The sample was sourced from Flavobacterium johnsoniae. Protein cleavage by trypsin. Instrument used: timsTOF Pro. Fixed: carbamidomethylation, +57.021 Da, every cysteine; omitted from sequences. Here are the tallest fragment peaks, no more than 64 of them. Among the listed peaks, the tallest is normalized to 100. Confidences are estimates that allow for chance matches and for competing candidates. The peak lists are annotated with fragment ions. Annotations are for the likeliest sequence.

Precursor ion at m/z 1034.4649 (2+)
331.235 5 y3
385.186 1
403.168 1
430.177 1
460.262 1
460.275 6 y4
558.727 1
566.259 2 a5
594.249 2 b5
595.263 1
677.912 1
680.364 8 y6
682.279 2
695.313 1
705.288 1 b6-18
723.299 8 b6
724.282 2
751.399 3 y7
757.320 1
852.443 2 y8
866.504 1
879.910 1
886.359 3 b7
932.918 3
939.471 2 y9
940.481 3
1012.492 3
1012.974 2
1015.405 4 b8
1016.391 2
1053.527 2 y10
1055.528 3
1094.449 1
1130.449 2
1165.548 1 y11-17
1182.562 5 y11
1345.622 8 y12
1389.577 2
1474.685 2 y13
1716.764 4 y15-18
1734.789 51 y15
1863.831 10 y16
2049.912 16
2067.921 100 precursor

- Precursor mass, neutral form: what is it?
  2066.915 Da, found by subtracting 1.00728 from the m/z and multiplying the difference by 2.

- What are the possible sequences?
  GFEPYEYENSTAGYELAK
P(correct): 99%

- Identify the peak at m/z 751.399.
  The ion observed at m/z 751.399 is y7. It represents the last 7 residues (AGYELAK), charge 1+.

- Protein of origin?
  Quinol:cytochrome c oxidoreductase monoheme cytochrome subunit (SAMN05444388_101277, A0A1M6RCA4), residues 66 to 83 (shared; other genes: 1).

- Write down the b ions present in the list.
  b5, b6, b7 and b8.